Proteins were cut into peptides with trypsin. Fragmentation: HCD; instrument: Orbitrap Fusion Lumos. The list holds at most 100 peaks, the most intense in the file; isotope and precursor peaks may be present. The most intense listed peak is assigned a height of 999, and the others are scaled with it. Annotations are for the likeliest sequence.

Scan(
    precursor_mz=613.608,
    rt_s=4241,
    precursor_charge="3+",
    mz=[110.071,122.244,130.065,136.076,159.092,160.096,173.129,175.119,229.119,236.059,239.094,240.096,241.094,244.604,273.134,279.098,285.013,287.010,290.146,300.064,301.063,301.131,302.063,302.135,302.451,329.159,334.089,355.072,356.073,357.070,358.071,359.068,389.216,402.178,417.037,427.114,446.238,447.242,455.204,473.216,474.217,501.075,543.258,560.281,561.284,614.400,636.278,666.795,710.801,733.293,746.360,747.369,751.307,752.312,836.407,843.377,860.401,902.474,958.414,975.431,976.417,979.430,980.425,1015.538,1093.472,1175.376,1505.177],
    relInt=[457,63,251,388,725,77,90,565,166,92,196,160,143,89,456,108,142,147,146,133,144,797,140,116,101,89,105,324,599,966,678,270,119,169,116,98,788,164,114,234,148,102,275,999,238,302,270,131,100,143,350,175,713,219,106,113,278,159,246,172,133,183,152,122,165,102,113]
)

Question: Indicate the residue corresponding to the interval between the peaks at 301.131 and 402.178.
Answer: The spacing of 101.047 matches threonine (T), whose residue mass is 101.048.

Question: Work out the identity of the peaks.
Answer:
  560.281 y5
  301.131 b2
  446.238 y4
  159.092 imm. W
  751.307 b6
  175.119 y1
  110.071 imm. H
  273.134 a2
  136.076 imm. Y
  746.360 y6
  860.401 y7
  543.258 y5-NH3
  636.278 b5
  958.414 y8-NH3
  561.284 y5+i
  473.216 b4
  752.312 b6+i
  747.369 y6+i
  975.431 y8
  402.178 b3
  229.119 int. DL
  1093.472 b9
  447.242 y4+i
  474.217 b4+i
  290.146 y2
  733.293 b6-H2O
  389.216 y3
  302.135 b2+i
  455.204 b4-H2O
  843.377 y7-NH3
  279.098 int. YD
  160.096 imm. W+i

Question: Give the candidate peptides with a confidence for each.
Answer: HYTAYDLDNWNGVDR (prob. 0.99)

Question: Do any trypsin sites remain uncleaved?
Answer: Missed cleavages: none.

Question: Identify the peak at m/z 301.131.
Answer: Identity of m/z 301.131: b2 - the first 2 residues (HY), charge 1+.